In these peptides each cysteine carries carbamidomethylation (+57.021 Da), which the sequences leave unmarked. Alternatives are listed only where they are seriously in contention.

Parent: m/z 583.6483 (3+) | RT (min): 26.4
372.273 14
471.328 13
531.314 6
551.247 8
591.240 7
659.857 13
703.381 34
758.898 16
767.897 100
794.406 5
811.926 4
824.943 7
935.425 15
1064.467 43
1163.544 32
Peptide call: TLESQETRAFDVPKK [0.90]
PTMs: none; Elemental formula: C76H125N21O26; Precursor error: +7.2 ppm; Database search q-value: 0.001; Precursor neutral mass: 1747.923 Da
Labelled peaks: 471.33: y4; 531.31: y9++; 659.86: y11++; 703.38: y12++; 758.90: y13-H2O++; 767.90: y13++

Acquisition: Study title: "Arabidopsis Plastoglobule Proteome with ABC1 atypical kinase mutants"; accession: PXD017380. The sample is from Arabidopsis thaliana. Thylakoids pelleted from leaf homogenate; plastoglobules released by sonication and floated on sucrose, lyophilized; SDS-PAGE, lanes cut into 7 or 9 slices, in-gel trypsin digestion; label-free nano-LC-MS/MS on Q Exactive. Recorded for this sample: strain: Col-0; time: 2.5 weeks growth; medium: soil, 16 hour photoperiod. Protease used: trypsin. MS/MS acquired on Q Exactive.